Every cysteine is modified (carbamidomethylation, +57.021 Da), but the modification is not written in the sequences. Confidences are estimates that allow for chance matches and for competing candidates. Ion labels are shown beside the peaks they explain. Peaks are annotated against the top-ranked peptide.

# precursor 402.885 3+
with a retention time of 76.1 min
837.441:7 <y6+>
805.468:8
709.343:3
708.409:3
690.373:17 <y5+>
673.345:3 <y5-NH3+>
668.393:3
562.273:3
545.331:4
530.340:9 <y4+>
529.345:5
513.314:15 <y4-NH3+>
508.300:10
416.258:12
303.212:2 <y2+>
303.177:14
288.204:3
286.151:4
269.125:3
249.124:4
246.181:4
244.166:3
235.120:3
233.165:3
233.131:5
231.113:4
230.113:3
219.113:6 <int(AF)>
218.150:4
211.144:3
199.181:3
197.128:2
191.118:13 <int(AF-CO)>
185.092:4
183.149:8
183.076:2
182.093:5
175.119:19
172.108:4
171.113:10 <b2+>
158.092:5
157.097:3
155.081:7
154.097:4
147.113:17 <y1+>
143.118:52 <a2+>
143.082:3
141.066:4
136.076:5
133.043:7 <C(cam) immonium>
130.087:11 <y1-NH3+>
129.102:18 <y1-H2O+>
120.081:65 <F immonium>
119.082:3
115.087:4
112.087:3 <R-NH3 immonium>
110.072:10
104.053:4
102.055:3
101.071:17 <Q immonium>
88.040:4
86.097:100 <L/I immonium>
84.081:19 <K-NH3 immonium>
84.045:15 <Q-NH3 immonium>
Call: GLQAFCNLRK (99%)
Mods: only the fixed ones
Share of listed intensity explained: 65%
Backbone bonds with an ion: 6 of 9
Protein: Ras GTPase-activating protein 1 (RASA1, P20936)
Taxon: Homo sapiens
Neutral mass: 1205.633 Da
Stretches of unproven order: G1-L2, Q3-A4, N7-L8

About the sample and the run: Sample from Homo sapiens. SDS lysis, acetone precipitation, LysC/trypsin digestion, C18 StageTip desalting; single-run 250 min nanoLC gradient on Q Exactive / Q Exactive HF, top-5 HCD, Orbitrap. Sample conditions: material: cell line; strain: JHOS2. The protease here was trypsin. Fragmentation used: HCD.